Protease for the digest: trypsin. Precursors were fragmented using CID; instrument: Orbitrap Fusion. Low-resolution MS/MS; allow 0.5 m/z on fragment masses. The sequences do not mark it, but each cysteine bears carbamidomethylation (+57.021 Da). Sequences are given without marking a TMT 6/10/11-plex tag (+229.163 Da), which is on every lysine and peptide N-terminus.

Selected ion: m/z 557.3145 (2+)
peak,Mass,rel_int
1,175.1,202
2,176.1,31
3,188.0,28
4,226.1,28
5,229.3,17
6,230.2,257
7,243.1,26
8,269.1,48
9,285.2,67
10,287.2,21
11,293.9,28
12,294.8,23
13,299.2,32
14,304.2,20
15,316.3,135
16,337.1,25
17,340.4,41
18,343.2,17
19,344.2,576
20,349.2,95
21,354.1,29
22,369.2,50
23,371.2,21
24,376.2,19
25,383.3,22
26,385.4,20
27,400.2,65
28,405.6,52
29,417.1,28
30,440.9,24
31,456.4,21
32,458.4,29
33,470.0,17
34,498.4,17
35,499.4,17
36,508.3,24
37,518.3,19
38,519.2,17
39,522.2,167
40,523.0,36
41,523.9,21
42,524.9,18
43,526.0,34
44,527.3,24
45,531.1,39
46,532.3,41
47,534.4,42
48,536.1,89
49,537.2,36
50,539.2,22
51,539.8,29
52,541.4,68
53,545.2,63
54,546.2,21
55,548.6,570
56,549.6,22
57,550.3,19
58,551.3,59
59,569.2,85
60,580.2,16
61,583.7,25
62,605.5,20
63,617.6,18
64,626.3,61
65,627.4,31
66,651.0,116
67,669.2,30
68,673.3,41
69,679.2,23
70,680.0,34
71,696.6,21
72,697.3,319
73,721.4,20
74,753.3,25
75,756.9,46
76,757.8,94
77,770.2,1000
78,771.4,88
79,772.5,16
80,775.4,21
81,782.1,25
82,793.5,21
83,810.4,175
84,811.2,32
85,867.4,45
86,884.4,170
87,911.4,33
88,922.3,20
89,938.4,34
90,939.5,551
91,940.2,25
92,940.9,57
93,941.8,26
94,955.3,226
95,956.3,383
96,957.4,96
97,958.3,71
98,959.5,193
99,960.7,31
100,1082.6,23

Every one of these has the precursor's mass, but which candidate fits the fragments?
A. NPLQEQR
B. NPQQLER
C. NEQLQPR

The answer is B. Matched fragment ions of the b and y series: 9 for A, 14 for B and 6 for C.

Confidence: confident, 99%
Annotation:
175.1,y1
316.3,a1
344.2,b1
400.2,y3-17
417.1,y3
545.2,y4
546.2,y4 M+1
548.6,parent-18^2+
551.3,b3-18
569.2,b3
673.3,y5
679.2,b4-18
697.3,b4
753.3,y6-17
770.2,y6
771.4,y6 M+1
793.5,b5-17
810.4,b5
811.2,b5 M+1
939.5,b6